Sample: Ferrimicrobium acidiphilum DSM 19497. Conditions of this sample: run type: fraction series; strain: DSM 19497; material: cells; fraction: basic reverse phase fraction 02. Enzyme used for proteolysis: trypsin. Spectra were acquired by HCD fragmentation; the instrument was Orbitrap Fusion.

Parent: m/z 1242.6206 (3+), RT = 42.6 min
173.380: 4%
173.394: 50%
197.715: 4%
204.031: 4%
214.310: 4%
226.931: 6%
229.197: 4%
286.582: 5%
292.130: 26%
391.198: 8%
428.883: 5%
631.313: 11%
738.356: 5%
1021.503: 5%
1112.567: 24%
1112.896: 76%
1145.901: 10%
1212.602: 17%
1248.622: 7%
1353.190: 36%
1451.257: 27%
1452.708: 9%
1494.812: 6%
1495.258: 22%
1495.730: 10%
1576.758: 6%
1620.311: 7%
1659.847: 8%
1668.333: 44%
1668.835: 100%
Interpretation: GYAVPSYSPVPLAPANPFADANSKTNPYPYSVTAAK
Confidence in the match: low
Neutral mass: 3724.840 Da
Fragment ions: 1668.835 = b32^2; 1668.333 = y32^2; 1353.190 = y26^2; 1451.257 = y28^2; 292.130 = b3; 1212.602 = y23^2; 631.313 = internal PSYSPV; 1659.847 = y32-17^2; 391.198 = b4; 738.356 = b7; 1021.503 = b10